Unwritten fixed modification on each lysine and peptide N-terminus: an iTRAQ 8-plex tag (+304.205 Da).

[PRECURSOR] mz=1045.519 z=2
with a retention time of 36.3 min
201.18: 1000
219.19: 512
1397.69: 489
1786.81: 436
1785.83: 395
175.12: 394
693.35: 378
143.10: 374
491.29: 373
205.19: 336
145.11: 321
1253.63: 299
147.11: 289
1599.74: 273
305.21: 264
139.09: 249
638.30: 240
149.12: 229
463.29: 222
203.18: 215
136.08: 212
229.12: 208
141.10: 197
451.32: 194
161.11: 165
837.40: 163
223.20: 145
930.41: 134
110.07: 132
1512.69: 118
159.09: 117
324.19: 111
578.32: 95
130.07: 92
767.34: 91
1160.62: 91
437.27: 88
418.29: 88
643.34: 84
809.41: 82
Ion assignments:
m/z 136.08: imm Y
m/z 159.09: imm W
m/z 175.12: y1
m/z 305.21: tag ion
m/z 463.29: a1
m/z 491.29: b1
m/z 578.32: b2
m/z 638.30: y4
m/z 693.35: b3
m/z 767.34: y5
m/z 809.41: a5
m/z 837.40: b5
m/z 930.41: y6
m/z 1160.62: b8
m/z 1253.63: y9
m/z 1397.69: y11
m/z 1512.69: y12
m/z 1599.74: y13
Peptide: WSDGSPLLYENWYR
ID confidence: 99%
Mods: only the fixed ones
Elemental formula: C91[13C]7H136N23[15N]O27
Monoisotopic mass: 2089.0212 Da
Explained intensity: 41%
Cleavages seen: 8 of 13
Protein: Brevican (A0A3Q1FNC1)
Taxon: Acanthochromis polyacanthus
Measured neutral mass: 2089.023 Da

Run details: The sample under study is from Acanthochromis polyacanthus. Recorded for this sample: material: whole brain; time: juvenile, 5 weeks old; extract: protein, tryptic peptides, SCX fractionated; mixed channels: control and elevated CO2 (short-term, long-term, inter-generational) for sensitive and tolerant parental phenotypes. Digest: trypsin. Spectra were acquired on Q Exactive HF.